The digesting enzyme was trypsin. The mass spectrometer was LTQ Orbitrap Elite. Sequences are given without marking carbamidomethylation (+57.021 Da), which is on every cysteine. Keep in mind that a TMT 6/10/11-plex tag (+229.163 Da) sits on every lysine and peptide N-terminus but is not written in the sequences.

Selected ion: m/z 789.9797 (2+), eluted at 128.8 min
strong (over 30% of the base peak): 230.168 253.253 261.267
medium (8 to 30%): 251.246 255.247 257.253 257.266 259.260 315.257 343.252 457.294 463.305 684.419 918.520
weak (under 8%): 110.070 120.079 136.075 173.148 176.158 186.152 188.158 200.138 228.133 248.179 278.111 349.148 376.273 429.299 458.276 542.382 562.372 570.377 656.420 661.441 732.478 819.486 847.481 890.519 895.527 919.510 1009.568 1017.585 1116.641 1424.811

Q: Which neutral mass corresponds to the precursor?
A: Mass (neutral) 1577.945 Da, computed as (m/z − 1.00728) × 2.

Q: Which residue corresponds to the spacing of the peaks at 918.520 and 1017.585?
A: The gap is 99.065, which matches valine (V), residue mass 99.068.

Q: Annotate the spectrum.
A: tag ion at 230.17, b2 at 457.29, b4 at 684.42, b1 at 343.25, b6 at 918.52, a1 at 315.26, y2 at 463.31, y3 at 562.37, b5 at 847.48, y1 at 376.27, b3 at 570.38, a5 at 819.49, a3 at 542.38, b7 at 1017.59, y4 at 661.44, a2 at 429.30, Imm-Y at 136.08, y5 at 732.48, int(NYA) at 349.15, a6 at 890.52, a4 at 656.42

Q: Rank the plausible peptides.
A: LNLNYAVVSK, probability 99%

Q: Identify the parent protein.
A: Probable glutamine--tRNA ligase (MGAL_10B092239B, A0A8B6FWA8), residues 503 to 512; the same sequence is also encoded elsewhere (other genes: 1).